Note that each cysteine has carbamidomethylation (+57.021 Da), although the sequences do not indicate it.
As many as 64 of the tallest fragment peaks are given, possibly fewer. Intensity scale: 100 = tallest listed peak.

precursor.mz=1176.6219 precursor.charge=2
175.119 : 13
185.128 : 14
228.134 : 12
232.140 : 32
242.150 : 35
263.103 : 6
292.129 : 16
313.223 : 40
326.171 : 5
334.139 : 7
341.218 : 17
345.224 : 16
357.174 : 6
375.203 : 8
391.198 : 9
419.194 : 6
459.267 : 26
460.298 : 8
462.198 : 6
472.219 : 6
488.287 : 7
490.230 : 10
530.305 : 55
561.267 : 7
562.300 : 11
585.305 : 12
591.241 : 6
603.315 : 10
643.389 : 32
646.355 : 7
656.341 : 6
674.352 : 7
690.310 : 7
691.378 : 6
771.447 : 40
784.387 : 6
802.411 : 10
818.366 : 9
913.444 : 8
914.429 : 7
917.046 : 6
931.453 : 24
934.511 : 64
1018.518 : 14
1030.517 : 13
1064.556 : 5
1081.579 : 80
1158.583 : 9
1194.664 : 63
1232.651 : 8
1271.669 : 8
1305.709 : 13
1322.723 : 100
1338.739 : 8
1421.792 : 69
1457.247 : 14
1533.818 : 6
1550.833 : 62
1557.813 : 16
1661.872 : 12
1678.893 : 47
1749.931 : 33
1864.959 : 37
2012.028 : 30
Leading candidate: LAGVFDAQEVQLFYQIANLGR, probability 99%
Mods: none
Formula: C108H166N28O31
Calculated monoisotopic mass: 2351.2274 Da
Precursor error: +0.8 ppm
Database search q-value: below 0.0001
Protein: DNA polymerase III subunit gamma/tau (dnaX, Q0K937)
Observed mass: 2351.229 Da
Fragment annotation: 1322.723 -> y11+, 1081.579 -> y9+, 1421.792 -> y12+, 934.511 -> y8+, 1194.664 -> y10+, 1550.833 -> y13+, 530.305 -> y5+, 1678.893 -> y14+, 313.223 -> a4+, 771.447 -> y7+, 1864.959 -> y16+, 242.150 -> b3+, 1749.931 -> y15+, 643.389 -> y6+, 232.140 -> y2+, 2012.028 -> y17+, 459.267 -> y4+, 931.453 -> b9+, 341.218 -> b4+, 345.224 -> y3+, 292.129 -> internal YQ, 185.128 -> b2+, 1030.517 -> b10+, 175.119 -> y1+, 228.134 -> internal VQ, 1661.872 -> y14-NH3+, 585.305 -> b6-H2O+, 603.315 -> b6+, 802.411 -> b8+, 1158.583 -> b11+, 1271.669 -> b12+, 375.203 -> internal AGVF, 913.444 -> b9-H2O+, 334.139 -> internal FDA, 646.355 -> a7+, 914.429 -> b9-NH3+, 488.287 -> b5+, 674.352 -> b7+, 656.341 -> b7-H2O+, 462.198 -> internal FDAQ, 357.174 -> internal QEV, 419.194 -> internal GVFD, 263.103 -> internal FD, 1533.818 -> y13-NH3+, 1064.556 -> y9-NH3+

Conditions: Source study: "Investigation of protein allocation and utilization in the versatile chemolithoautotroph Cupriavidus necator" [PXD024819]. The sample under study is from Cupriavidus necator H16. Protease used: trypsin. The peptide ions were fragmented by HCD; the mass spectrometer was Q Exactive HF.